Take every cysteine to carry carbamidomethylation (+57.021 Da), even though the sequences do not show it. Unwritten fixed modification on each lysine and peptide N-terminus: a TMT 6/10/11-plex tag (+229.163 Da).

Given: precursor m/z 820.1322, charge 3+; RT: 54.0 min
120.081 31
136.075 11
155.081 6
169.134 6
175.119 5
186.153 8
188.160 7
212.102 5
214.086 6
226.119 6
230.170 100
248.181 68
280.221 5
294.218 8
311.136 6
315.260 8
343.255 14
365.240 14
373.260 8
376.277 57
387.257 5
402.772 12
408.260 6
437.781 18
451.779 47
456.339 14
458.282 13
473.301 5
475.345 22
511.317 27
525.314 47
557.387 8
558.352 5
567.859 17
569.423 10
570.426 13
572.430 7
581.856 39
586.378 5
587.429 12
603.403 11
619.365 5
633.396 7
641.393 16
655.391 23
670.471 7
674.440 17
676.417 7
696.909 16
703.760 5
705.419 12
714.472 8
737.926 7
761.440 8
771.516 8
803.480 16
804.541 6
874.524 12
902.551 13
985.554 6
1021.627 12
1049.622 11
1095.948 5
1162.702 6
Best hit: KWEFIFM(+15.99)QAEAQVK
Probability: 0.99
Other candidates: -
Precursor error: +2.0 ppm
Stretches of unproven order: M7-Q8
Interpreted peaks:
y1 376.28
y2 475.35
y3 603.40
y4 674.44
y5 803.48
y6 874.52
b1 587.43
b1²⁺ 294.22
b2²⁺ 387.26
b3 902.55
b3²⁺ 451.78
b4 1049.62
b4²⁺ 525.31
b5 1162.70
b5²⁺ 581.86
b6²⁺ 655.39
y3-NH3 586.38
y7-NH3 985.55
a4 1021.63
F immonium 120.08
whole tag 230.17

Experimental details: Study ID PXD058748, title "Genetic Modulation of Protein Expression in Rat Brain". Species of origin: Rattus norvegicus. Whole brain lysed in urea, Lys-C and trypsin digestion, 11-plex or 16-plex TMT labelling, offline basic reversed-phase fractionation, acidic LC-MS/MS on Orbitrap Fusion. Experimental condition: material: whole brain. Digestion enzyme: trypsin. Which instrument and fragmentation? Orbitrap Fusion and HCD.